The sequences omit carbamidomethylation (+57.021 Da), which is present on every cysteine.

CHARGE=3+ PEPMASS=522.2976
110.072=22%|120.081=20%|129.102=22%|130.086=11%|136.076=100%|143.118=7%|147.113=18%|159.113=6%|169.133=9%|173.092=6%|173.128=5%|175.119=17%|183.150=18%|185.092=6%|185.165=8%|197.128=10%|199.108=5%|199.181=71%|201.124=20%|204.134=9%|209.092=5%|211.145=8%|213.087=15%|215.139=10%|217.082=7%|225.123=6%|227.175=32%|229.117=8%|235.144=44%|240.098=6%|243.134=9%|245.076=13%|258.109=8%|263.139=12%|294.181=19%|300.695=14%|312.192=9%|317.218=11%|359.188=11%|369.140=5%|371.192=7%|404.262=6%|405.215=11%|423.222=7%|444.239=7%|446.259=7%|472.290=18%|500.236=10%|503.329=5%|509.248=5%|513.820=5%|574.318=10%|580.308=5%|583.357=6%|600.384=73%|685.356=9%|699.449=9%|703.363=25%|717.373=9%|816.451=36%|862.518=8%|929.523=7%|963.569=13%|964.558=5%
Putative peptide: YVEPITYVPVTRK 0.99
Formula: C74H117N17O20
Monoisotopic mass: 1563.8661 Da
Matched intensity: 43%
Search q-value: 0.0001
Species: Caenorhabditis elegans
Neutral mass: 1563.871 Da
Identified fragments: 129.102 is y(1)-H2O+; 130.086 is y(1)-NH3+; 136.076 is imm. Y; 147.113 is y(1)+; 235.144 is a(2)+; 263.139 is b(2)+; 294.181 is internal PIT-H2O; 300.695 is y(5)++; 312.192 is internal PIT; 404.262 is y(3)+; 503.329 is y(4)+; 583.357 is y(5)-NH3+; 600.384 is y(5)+; 685.356 is b(6)-H2O+; 699.449 is y(6)+; 703.363 is b(6)+; 862.518 is y(7)+; 963.569 is y(8)+

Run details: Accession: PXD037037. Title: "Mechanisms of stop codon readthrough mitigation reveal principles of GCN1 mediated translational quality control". The study covers Caenorhabditis elegans and Homo sapiens. Digestion enzyme: trypsin. Data were collected with HCD fragmentation on Q Exactive HF.